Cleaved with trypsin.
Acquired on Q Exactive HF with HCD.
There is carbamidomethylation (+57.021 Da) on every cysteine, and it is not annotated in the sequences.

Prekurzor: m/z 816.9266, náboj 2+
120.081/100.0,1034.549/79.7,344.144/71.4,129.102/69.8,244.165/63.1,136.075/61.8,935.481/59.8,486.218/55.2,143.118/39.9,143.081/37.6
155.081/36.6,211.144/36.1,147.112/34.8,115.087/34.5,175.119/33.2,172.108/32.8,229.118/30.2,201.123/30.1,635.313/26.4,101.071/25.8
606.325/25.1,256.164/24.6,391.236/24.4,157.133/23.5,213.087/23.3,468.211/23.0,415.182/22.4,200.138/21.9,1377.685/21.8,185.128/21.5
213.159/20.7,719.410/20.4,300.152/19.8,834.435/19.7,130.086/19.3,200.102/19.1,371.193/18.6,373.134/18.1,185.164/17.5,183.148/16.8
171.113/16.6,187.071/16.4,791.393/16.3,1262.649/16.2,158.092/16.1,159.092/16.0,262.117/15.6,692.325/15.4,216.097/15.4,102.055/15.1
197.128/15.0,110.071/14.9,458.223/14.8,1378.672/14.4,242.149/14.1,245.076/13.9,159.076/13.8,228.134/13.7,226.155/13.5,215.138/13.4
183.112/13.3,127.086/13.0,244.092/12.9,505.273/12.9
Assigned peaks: 115.087 [a2], 120.081 [immonium F], 129.102 [y1-H2O], 130.086 [y1-NH3], 143.081 [b2], 147.112 [y1], 226.155 [y2-H2O], 244.165 [y2], 256.164 [b3], 300.152 [AID internal], 344.144 [IDD internal], 371.193 [b4], 391.236 [y3], 415.182 [AIDD internal], 458.223 [a5], 468.211 [b5-H2O], 486.218 [b5], 505.273 [y4], 606.325 [y5], 719.410 [y6], 834.435 [y7], 935.481 [y8], 1034.549 [y9], 1262.649 [y11], 1377.685 [y12]
Peptide: AAIDDIVTDITNFPK (confidence 99%)
Modified residues: none
Formula: C73H117N17O25
Calculated mass: 1631.8407 Da
Precursor mass error: -1.2 ppm
Matched intensity: 52%
Backbone bonds with an ion: 13 of 14
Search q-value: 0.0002
Neutral mass: 1631.839 Da